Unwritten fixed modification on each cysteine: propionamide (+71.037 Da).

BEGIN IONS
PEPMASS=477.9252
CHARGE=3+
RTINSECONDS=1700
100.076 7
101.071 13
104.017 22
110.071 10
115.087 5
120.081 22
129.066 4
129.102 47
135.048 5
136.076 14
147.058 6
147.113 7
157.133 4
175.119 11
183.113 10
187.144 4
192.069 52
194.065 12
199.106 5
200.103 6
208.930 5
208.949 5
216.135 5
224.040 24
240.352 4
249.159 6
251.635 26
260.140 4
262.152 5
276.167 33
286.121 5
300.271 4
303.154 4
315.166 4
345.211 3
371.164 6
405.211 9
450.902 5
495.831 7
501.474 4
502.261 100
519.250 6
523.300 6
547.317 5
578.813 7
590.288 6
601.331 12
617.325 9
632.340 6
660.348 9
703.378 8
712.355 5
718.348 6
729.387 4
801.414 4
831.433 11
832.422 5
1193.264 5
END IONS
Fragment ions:
y1 +R: 175.119
y3 +ET: 405.211
y4 +P: 502.261
y4²⁺: 251.635
y5 +V: 601.331
y6 +Q: 729.387
b2 +FK: 276.167
b4 +QD: 519.250
b5 +I: 632.340
b6 +A: 703.378
b7 +Q: 831.433
b10²⁺ +VPE: 578.813
y6-NH3: 712.355
internal-AQ: 200.103
Imm-Q: 101.071
Imm-F: 120.081
Call: FKQDIAQVPETR 0.99
Modifications: none
Intensity explained: 43%
Backbone bonds with an ion: 9 of 11
Protein: Zinc finger protein 655 (Znf655, Q9CZP3)
Taxon: Mus musculus
Stretches of unproven order: F1-K2, Q3-D4

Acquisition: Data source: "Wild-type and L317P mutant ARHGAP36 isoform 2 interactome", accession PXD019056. The material is from Mus musculus. Conditions of this sample: strain: NIH-3T3; material: fibroblast cells; treatment: retroviral transduction of ARHGAP36-LAP; time: 24 hours after transduction; medium: DMEM with 10% calf serum; extract: LAP tandem affinity purification (anti-GFP and S-protein beads), on-bead digest. The protease here was trypsin.